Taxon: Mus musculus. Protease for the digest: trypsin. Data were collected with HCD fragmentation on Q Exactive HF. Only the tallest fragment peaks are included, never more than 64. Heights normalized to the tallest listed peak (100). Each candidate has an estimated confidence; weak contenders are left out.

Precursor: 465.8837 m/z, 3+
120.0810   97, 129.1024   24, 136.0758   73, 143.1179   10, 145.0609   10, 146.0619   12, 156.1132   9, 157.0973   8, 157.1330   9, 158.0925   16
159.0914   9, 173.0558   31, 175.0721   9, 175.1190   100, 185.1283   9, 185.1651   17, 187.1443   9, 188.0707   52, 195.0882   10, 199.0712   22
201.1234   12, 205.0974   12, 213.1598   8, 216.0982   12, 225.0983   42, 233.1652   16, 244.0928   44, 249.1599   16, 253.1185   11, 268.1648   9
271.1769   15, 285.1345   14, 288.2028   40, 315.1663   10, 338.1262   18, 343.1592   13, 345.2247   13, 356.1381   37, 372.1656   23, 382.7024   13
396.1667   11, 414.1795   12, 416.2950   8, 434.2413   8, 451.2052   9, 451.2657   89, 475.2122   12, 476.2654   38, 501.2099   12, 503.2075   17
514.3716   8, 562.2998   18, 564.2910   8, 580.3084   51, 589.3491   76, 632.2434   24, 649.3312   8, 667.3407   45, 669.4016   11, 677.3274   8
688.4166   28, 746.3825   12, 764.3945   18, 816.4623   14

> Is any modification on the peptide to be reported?
No, there is none to report.

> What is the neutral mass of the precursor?
1394.629 Da. Working: subtract the proton mass 1.00728 from the m/z, then multiply by 3.

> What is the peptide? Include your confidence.
1) MSHFEPSEYIR (prob. 99%)

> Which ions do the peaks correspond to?
y1 (175.1190), imm F (120.0810), y3 (451.2657), imm Y (136.0758), y4 (580.3084), y5 (667.3407), internal-SH (225.0983), y2 (288.2028), b3 (356.1381), b5 (632.2434), internal-SHF (372.1656), y6 (764.3945), b3-H2O (338.1262), y4-H2O (562.2998), b4 (503.2075), y1-NH3 (158.0925), y2-NH3 (271.1769), internal-HF (285.1345), y6^2 (382.7024), y6-H2O (746.3825), internal-HFE (414.1795), a4 (475.2122), internal-SHFE (501.2099), internal-HFE-H2O (396.1667), y3-NH3 (434.2413), y5-H2O (649.3312)

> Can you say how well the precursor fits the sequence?
Expected m/z 465.8836; deviation +0.3 ppm.

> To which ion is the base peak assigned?
m/z 175.1190 is due to y1, that is, the last residue (R), charge 1+.

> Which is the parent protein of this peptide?
Aconitate hydratase, mitochondrial (Aco2, Q99KI0), residues 34 to 44.

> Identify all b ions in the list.
b3, b4 and b5.